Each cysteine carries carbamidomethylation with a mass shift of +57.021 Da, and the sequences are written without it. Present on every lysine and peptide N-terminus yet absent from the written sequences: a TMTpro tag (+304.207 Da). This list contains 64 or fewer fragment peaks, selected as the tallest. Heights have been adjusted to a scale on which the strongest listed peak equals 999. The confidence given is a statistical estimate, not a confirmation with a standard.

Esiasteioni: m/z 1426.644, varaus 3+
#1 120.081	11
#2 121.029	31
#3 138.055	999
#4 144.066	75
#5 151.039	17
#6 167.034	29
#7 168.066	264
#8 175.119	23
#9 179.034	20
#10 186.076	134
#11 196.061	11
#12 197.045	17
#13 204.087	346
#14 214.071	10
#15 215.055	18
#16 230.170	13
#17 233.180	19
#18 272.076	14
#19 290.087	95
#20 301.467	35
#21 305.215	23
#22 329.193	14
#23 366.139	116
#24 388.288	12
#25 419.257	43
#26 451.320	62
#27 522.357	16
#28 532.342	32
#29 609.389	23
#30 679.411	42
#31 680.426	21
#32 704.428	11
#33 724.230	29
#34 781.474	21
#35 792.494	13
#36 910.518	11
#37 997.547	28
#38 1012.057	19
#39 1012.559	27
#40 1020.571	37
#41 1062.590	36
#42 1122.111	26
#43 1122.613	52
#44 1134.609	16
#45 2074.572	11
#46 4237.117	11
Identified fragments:
y1	451.320
y2	522.357
y3	609.389
y4	680.426
y5	781.474
y6	910.518
y7	997.547
y8	1134.609
b1	419.257
b2	532.342
b3	679.411
b4	792.494
ox HexNAc fragment	138.055
ox HexNAc fragment	144.066
ox HexNAc-2H2O	168.066
ox HexNAc-H2O	186.076
ox HexNAc	204.087
ox HexHexNAc	366.139
Y0^2	1020.571
Y1^2	1122.111
imm(F)	120.081
whole tag	305.215
Y1^2 M+1	1122.613
Hits:
  NLFLNHSETASAK with an N-glycan of about 2238 Da, composition not settled: 90%

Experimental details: Organism(s): Mus musculus. The sample: run type: fraction series; material: leukemia cells from xenograft; health: CRLF2-rearranged Ph-like B-cell acute lymphoblastic leukemia; treatment: ruxolitinib in vivo; extract: TiO2 phosphopeptide enrichment; mixed channels: ruxolitinib 0, 3, 7, 28, 56 days in two xenograft models; fraction: 7. The proteins underwent trypsin digestion. Instrument used: Q Exactive HF. Fragmentation used: HCD.